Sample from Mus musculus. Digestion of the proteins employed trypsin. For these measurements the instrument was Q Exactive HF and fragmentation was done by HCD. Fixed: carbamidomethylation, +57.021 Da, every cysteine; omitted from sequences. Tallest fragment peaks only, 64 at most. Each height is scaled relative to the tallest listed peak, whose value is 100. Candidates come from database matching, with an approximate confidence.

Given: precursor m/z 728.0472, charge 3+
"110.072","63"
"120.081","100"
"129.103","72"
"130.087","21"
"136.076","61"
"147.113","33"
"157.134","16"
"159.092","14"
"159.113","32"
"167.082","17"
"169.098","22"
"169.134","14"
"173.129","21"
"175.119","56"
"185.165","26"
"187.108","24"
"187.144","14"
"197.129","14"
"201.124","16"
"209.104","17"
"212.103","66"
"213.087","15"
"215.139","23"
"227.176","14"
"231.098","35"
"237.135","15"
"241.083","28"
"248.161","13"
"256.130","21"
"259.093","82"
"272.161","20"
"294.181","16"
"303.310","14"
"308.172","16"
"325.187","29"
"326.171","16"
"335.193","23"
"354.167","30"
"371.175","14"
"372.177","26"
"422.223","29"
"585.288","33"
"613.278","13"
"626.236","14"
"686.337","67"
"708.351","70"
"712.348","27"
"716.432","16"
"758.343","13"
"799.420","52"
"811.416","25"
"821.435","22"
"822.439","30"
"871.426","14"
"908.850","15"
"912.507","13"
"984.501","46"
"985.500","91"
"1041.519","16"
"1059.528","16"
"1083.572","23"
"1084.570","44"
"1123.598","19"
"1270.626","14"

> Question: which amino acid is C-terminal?
K, that is, lysine.

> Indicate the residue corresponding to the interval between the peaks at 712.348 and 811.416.
The spacing comes out at 99.068. That corresponds to valine (V), residue mass 99.068.

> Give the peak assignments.
147.11 [y1]; 248.16 [y2]; 335.19 [y3]; 422.22 [y4]; 585.29 [y5]; 686.34 [y6]; 799.42 [y7]; 912.51 [y8]; 1123.60 [y10]; 187.11 [b2]; 712.35 [b7]; 811.42 [b8]; 1059.53 [b10]; 1270.63 [b12]; 129.10 [y1-H2O]; 130.09 [y1-NH3]; 159.09 [y3-H2O 2+]; 169.10 [b2-H2O]; 256.13 [b3-H2O]; 1041.52 [b10-H2O]; 159.11 [a2]; 308.17 [internal VAH]; 325.19 [internal PNL]; 110.07 [immonium H]; 120.08 [immonium F]; 136.08 [immonium Y]

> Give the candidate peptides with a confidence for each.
{"VSSMVAHVTFPNLITYSSTK": "almost certain, 99%"}

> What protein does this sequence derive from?
Carbonyl reductase [NADPH] 2 (Cbr2, P08074), residues 134 to 153.

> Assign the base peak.
m/z 120.081 is immonium F: the immonium ion of phenylalanine.

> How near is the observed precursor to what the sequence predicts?
That is an error of +2.6 ppm, since the calculated m/z is 728.0453.